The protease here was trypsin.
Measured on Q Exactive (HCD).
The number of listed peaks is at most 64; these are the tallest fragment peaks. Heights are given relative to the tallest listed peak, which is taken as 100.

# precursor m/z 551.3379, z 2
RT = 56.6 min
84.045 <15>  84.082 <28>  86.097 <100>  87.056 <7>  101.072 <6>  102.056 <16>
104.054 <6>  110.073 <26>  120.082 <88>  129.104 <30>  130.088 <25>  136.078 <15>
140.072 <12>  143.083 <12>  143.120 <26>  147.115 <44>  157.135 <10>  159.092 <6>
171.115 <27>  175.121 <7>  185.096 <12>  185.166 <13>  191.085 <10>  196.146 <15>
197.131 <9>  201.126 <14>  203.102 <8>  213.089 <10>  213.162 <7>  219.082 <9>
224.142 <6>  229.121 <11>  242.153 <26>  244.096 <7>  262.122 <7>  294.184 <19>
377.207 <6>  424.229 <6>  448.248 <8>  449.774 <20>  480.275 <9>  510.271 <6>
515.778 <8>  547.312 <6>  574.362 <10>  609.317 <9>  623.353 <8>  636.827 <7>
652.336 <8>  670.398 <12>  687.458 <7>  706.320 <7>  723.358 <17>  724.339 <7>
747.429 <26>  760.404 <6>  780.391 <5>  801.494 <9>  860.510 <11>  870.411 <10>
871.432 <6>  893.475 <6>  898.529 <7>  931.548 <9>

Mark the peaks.
86.097 [imm L/I], 147.115 [y1], 129.104 [y1-H2O], 84.082 [imm K-NH3], 171.115 [b2], 747.429 [y7], 143.120 [a2], 242.153 [b3], 130.088 [y1-NH3], 102.056 [imm E], 84.045 [imm E-H2O], 860.510 [y8], 931.548 [y9], 448.248 [y4], 547.312 [y5], 377.207 [y3], 224.142 [b3-H2O]

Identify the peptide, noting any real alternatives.
GLAISLVATEK 0.99

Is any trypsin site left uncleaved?
Zero missed sites.

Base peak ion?
m/z 86.097 is assigned as imm L/I, that is, the immonium ion of leucine or isoleucine.

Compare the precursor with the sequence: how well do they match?
The mass error is +15.5 ppm, as the calculated m/z is 551.3293.